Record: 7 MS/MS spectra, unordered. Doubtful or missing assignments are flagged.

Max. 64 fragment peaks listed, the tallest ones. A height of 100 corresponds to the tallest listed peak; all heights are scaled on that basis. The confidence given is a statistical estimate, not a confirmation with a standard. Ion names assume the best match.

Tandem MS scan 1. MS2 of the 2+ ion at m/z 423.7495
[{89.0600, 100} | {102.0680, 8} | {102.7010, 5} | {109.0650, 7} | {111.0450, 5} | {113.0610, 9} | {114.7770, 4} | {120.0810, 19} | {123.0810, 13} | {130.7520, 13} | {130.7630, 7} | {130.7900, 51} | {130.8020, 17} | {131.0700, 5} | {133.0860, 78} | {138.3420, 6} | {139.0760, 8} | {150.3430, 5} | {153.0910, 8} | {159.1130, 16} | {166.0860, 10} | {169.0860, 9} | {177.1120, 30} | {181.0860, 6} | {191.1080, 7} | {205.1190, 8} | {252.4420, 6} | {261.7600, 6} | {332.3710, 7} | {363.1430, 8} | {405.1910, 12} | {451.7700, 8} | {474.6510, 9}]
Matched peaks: no assignments
Putative IDs: unidentified

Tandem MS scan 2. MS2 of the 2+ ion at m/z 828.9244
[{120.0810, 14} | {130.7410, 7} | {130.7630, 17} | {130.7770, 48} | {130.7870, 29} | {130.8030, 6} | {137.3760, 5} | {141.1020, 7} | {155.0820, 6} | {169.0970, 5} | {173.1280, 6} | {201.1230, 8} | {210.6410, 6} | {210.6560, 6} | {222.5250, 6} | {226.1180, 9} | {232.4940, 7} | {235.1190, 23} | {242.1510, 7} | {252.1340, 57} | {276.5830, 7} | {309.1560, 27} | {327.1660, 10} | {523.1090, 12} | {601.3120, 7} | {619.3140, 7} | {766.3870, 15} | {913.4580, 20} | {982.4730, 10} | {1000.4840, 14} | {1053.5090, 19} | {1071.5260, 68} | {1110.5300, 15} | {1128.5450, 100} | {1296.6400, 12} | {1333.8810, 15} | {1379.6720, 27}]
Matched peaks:
- 235.1190: b2 +HP
- 619.3140: b6
- 766.3870: b7 +F
- 913.4580: b8 +F
- 1000.4840: b9 +S
- 1071.5260: b10 +A
- 1128.5450: b11 +G
- 1296.6400: b13 +PA
- 242.1510: y3-H2O
- 601.3120: b6-H2O
- 982.4730: b9-H2O
- 1053.5090: b10-H2O
- 1110.5300: b11-H2O
- 1379.6720: b14-H2O
- 141.1020: internal PA-CO
- 155.0820: internal GP
- 169.0970: internal PA
- 173.1280: internal LS-CO
- 201.1230: internal LS
- 226.1180: internal AGP
- 327.1660: internal GPAT
- 120.0810: imm F
Putative IDs:
* HPSPLSFFSAGPATVAA, probability 99%
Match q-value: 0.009
Species: Homo sapiens

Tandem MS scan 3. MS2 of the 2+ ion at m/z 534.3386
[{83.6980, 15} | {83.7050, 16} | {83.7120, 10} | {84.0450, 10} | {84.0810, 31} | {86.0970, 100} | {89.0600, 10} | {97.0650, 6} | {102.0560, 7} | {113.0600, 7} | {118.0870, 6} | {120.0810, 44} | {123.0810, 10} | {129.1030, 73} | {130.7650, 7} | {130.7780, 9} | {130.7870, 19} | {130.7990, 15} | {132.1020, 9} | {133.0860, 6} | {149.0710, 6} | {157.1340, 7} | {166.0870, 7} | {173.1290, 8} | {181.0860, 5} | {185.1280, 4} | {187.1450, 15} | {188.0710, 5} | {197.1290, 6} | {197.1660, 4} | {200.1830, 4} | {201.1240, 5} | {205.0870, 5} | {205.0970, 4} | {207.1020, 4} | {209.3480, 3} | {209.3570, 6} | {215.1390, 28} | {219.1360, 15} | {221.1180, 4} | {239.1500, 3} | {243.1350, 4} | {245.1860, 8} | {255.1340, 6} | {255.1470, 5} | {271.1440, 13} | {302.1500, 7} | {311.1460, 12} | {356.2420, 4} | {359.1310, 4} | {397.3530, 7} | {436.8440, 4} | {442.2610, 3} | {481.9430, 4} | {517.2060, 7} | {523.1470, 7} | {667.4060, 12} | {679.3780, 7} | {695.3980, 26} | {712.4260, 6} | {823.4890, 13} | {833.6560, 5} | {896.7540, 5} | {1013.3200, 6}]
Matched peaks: no assignments
Putative IDs: unidentified

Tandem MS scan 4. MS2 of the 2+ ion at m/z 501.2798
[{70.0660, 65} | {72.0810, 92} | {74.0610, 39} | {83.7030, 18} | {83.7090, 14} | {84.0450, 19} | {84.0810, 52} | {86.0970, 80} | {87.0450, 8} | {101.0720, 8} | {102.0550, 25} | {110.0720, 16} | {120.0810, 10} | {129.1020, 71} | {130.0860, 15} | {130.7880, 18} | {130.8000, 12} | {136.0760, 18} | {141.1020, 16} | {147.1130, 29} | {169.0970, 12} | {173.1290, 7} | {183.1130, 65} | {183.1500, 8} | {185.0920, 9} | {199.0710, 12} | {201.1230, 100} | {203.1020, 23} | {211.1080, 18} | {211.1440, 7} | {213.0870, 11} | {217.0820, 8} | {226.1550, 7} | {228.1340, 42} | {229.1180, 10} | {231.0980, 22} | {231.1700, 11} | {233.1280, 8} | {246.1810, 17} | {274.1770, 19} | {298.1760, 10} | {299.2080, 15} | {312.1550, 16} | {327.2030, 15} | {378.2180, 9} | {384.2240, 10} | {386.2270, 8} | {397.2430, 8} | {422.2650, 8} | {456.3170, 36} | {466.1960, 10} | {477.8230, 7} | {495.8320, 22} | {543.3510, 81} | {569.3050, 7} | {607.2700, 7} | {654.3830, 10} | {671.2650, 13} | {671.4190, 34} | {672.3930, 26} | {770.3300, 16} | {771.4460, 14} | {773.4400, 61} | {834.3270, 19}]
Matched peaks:
- 147.1130: y1 +K
- 246.1810: y2 +V
- 456.3170: y4 +PL
- 543.3510: y5 +S
- 672.3930: y6 +E
- 773.4400: y7 +T
- 229.1180: b2 +EV
- 129.1020: y1-H2O
- 130.0860: y1-NH3
- 654.3830: y6-H2O
- 378.2180: y7-H2O++
- 211.1080: b2-H2O
- 312.1550: b3-H2O
- 102.0550: a1
- 201.1230: a2
- 183.1500: internal PL-CO
- 185.0920: internal SP
- 199.0710: internal ES-H2O
- 203.1020: internal TE-CO
- 211.1440: internal PL
- 213.0870: internal TE-H2O
- 217.0820: internal ES
- 231.0980: internal TE
- 298.1760: internal SPL
- 397.2430: internal SPLV
- 70.0660: imm P
- 72.0810: imm V
- 74.0610: imm T
- 84.0450: imm E-H2O
- 84.0810: imm K-NH3
- 86.0970: imm L/I
Putative IDs:
* EVTESPLVK, probability 98%
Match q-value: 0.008
Species: Homo sapiens

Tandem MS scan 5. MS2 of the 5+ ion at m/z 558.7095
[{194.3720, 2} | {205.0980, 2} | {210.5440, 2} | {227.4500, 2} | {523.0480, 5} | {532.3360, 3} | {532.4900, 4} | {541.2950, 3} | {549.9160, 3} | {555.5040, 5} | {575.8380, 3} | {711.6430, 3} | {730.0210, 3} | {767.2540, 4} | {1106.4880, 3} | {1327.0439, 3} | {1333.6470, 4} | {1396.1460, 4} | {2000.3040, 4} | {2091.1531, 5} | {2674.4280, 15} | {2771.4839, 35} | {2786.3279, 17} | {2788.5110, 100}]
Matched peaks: no assignments
Putative IDs: no confident match

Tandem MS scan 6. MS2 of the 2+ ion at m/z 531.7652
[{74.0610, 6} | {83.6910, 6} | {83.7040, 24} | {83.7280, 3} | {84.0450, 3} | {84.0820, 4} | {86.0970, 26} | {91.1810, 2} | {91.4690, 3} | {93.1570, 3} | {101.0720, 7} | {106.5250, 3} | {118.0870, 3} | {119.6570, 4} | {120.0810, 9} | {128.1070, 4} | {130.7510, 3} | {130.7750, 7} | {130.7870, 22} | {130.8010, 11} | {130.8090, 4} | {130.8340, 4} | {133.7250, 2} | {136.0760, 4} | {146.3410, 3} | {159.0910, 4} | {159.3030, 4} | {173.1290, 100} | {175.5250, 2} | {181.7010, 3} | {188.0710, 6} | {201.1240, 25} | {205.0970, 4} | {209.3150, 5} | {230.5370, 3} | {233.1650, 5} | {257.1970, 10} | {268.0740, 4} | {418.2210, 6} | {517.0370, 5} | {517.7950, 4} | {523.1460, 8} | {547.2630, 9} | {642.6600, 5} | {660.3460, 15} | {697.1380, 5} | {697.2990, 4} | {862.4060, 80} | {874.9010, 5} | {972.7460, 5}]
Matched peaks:
- 205.0970: y1 +W
- 418.2210: y3 +RG
- 547.2630: y4 +E
- 660.3460: y5 +I
- 862.4060: y7 +SD
- 201.1240: b2 +TV
- 74.0610: a1
- 173.1290: a2
- 84.0450: imm E-H2O
- 86.0970: imm L/I
- 159.0910: imm W
Putative IDs:
* TVSDIERGW, probability 95%
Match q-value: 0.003
Species: Homo sapiens

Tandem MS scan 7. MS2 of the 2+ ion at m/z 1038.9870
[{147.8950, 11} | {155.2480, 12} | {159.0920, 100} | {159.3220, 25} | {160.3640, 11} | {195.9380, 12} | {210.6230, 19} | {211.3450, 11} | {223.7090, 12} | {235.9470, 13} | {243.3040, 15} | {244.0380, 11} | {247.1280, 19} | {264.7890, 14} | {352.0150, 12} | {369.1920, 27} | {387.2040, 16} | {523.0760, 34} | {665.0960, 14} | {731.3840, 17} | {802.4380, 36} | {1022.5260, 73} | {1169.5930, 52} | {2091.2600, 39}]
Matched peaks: no assignments
Putative IDs: no reliable match

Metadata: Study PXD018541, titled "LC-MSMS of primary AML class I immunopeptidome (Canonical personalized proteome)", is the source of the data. Species sampled: Homo sapiens. The study sought tumor-specific antigens for an anti-leukemia vaccine by deep profiling of MHC class I-presented peptides from primary acute myeloid leukemia samples of 19 patients. Immunopeptidomes were searched against personalized canonical proteomes derived from each patient's RNA sequencing. One patient sample was expanded as a xenograft tumor in immunodeficient mice. The peptides were analyzed without enzymatic digestion. The data come from Q Exactive HF.